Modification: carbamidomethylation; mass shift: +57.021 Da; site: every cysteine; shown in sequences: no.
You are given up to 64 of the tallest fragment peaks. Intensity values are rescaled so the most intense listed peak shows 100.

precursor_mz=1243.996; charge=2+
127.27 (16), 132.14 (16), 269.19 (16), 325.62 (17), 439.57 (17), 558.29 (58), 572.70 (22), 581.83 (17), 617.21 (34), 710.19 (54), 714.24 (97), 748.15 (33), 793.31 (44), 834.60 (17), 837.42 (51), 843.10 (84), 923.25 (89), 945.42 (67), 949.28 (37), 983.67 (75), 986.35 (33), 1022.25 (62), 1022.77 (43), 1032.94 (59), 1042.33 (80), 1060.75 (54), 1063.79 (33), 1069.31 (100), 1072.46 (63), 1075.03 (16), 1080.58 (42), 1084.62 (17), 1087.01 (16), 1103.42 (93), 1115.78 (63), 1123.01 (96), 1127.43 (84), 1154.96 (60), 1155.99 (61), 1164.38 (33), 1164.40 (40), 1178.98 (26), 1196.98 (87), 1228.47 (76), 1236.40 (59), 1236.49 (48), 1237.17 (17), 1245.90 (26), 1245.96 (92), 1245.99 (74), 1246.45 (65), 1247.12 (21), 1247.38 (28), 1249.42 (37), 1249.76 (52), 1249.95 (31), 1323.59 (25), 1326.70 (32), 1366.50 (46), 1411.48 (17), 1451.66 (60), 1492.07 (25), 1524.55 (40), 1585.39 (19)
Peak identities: {"y6": 923.25, "y8 +QI": 1164.38, "b7": 837.42, "b11": 1323.59, "b12 +Q": 1451.66, "b16(2+)": 1032.94, "b18(2+) +DE": 1154.96}
Match: LEHLESQELDEQIY(ph)QEDEC (prob. 90%)
Mods: phosphorylation on Y14 | Formula: C100H152N25O45PS | Bond coverage: 6 of 18 | Protein match: Transcription factor ETV6 (ETV6, P41212) | Residues: 434-452 | Order not shown by the fragments: L1-Q7, E8-E11, Y14-E16, D17-E18

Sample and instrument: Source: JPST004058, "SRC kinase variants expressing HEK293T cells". The sample is from Homo sapiens. Conditions of this sample: strain: HEK293T; material: cell lysate; extract: TiO2 phosphopeptide enrichment. Proteins were digested with trypsin.